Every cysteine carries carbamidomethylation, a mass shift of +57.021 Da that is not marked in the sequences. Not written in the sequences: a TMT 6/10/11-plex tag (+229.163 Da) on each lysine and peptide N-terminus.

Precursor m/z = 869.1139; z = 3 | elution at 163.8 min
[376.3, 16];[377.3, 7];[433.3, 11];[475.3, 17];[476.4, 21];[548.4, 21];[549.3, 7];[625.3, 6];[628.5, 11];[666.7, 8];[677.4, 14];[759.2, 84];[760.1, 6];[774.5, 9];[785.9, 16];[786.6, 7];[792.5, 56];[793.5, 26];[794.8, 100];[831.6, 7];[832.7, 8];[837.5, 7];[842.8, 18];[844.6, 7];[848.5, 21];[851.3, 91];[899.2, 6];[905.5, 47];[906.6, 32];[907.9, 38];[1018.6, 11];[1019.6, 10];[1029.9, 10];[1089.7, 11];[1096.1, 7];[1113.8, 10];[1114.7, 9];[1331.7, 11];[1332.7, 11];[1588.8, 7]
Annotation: 376.3: y1, 433.3: y2, 548.4: y3, 677.4: y4, 792.5: y5, 905.5: y6, 1018.6: y7, 1089.7: y8, 628.5: b4, 844.6: b6, 1331.7: b11, 666.7: b11 2+, 759.2: b13 2+, 794.8: b14 2+, 851.3: b15 2+, 907.9: b16 2+, 1029.9: b18 2+, 774.5: y5-H2O, 549.3: y3 M+1, 793.5: y5 M+1, 906.6: y6 M+1, 1332.7: b11 M+1
Possible peptides:
1. DLGLSESGEDVNAAILDES[+27.9949]GK - strong
Mods: formylation on S19
Calculated mass: 2604.3172 Da
Precursor mass error: +1.0 ppm
Matched intensity: 77%
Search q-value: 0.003
Stretches of unproven order: D1-L4, S5-E6, S7-V11, N12-A13

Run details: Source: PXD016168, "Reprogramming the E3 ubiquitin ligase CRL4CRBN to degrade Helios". Sample from Homo sapiens. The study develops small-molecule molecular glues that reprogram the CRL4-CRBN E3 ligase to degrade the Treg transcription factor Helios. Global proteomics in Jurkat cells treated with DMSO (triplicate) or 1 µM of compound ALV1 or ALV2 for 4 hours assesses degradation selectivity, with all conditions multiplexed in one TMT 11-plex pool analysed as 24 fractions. Conditions of this sample: run type: fraction series; strain: Jurkat; material: cells; health: T-cell acute lymphoblastic leukemia cell line; time: 4 hours; tmt channels: vehicle (DMSO) x3, ALV1 1 µM, ALV2 1 µM; fraction: 18. Enzymatic digestion was performed using trypsin. Spectra were acquired by CID fragmentation; the instrument was Orbitrap Fusion Lumos. Low-resolution MS/MS; allow 0.5 m/z on fragment masses.